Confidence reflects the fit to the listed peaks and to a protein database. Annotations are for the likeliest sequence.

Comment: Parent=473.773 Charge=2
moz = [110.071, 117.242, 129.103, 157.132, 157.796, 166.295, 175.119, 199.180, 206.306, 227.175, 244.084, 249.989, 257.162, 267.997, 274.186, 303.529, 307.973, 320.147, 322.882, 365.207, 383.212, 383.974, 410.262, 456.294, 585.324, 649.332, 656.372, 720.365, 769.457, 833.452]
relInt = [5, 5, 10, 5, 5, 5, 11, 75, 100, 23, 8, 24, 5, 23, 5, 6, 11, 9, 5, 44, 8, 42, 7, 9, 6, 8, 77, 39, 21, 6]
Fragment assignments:
y1 175.119
y2 274.186
y5 649.332
y6 720.365
y7 833.452
b2 227.175
y2-NH3 257.162
y4-CH4SO 456.294
y6-CH4SO 656.372
y7-CH4SO 769.457
a2 199.180
Assignment: ILAEM[Oxidation]VVR
Conf.: 99%
PTMs: oxidation on M5
Formula: C41H75N11O12S
Intensity explained: 46%
Cleavages seen: 5 of 7
Species: Pyrococcus furiosus
Observed mass: 945.531 Da
Residues whose order the peaks leave open: E4-V6

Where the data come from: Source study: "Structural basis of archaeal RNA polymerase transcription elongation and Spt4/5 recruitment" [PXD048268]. The sample was taken from Pyrococcus furiosus. Recorded for this sample: strain: HisOnly; material: His-tag affinity eluate from cell lysate; genotype: plasmid expressing 6xHis-tag only; treatment: pulldown bait: His-tag only (control); time: 12 hours growth; medium: half-strength SME with yeast extract, peptone, pyruvate; setting: 95 °C, anaerobic. Digested with trypsin. Note that the instrument was Q Exactive HF.